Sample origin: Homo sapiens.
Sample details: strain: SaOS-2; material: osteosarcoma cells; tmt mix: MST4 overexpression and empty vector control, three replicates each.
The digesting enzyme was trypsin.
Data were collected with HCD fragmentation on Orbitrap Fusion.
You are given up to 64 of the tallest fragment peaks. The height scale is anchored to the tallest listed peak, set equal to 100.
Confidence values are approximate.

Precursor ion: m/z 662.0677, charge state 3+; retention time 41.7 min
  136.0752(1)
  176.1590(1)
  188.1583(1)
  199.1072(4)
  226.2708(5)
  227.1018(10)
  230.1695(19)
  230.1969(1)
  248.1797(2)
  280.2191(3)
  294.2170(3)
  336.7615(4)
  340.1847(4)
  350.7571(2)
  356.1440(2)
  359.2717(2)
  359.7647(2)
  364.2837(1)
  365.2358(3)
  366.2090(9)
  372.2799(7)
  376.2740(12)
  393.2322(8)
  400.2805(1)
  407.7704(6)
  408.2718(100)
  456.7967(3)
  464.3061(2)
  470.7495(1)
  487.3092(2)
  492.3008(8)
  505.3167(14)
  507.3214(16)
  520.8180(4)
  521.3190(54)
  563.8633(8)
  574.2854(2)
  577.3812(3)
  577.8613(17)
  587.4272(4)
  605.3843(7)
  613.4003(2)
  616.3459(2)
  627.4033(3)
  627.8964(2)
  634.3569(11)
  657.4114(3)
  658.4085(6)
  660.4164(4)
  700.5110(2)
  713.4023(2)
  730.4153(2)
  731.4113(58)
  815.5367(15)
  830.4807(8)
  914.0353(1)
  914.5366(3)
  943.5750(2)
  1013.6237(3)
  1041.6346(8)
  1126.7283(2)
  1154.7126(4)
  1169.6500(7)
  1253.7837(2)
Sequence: [+229.1629]-K[+229.1629]LDPEIVPEEK[+229.1629] (0.99)
Chemical formula: C82[13C]12H157N16[15N]3O26; Calculated monoisotopic mass: 1983.1861 Da; Matched intensity: 74%; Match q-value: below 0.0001; From protein: mRNA cap guanine-N(7) methyltransferase (RNMT, O43148); Precursor neutral mass: 1983.181 Da
Fragment annotation:
- internal-PE-CO, 199.1072
- internal-PE, 227.1018
- tag ion, 230.1695
- b1 2+, 294.2170
- internal-PEI, 340.1847
- b2 2+, 350.7571
- internal-PEE, 356.1440
- y4 2+, 366.2090
- y1, 376.2740
- b3 2+, 408.2718
- b4 2+, 456.7967
- y2-H2O, 487.3092
- y2, 505.3167
- b5 2+, 521.3190
- b6 2+, 577.8613
- b1, 587.4272
- y3-H2O, 616.3459
- y3, 634.3569
- b2, 700.5110
- y4-H2O, 713.4023
- y4, 731.4113
- b3, 815.5367
- y5, 830.4807
- b5, 1041.6346
- b6, 1154.7126
- y8, 1169.6500
- b7, 1253.7837